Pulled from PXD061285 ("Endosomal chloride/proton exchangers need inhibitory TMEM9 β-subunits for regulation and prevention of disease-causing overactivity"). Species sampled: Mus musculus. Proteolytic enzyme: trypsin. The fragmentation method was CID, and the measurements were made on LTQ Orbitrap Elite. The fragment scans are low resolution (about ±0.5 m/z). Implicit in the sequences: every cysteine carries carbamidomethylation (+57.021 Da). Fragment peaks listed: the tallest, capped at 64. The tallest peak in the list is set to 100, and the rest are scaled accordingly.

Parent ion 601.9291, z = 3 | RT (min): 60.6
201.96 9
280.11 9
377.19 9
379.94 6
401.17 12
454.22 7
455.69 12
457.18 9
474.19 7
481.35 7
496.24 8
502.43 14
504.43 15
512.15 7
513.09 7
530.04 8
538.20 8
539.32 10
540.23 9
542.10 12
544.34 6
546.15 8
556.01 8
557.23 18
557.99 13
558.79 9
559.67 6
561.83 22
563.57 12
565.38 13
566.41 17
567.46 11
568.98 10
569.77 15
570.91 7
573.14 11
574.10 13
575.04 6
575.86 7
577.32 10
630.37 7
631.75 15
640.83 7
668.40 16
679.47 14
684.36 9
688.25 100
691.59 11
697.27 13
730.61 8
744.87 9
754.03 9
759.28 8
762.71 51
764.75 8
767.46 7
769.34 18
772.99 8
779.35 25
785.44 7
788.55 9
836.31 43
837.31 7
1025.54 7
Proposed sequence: [+27.9949]-HMAQTANQDPASIMFN
Confidence: 80%
Alternative assignments: something else, 20%
Precursor neutral mass: 1802.765 Da
Ions assigned: 688.25 -> b13-18^2+; 762.71 -> b14^2+; 836.31 -> b15^2+; 779.35 -> y7; 561.83 -> b10^2+; 668.40 -> b6; 504.43 -> b9-18^2+; 631.75 -> b12-18^2+; 697.27 -> b13^2+; 455.69 -> b8^2+; 754.03 -> b14-18^2+; 280.11 -> y2; 496.24 -> b4; 1025.54 -> b9; 640.83 -> b12^2+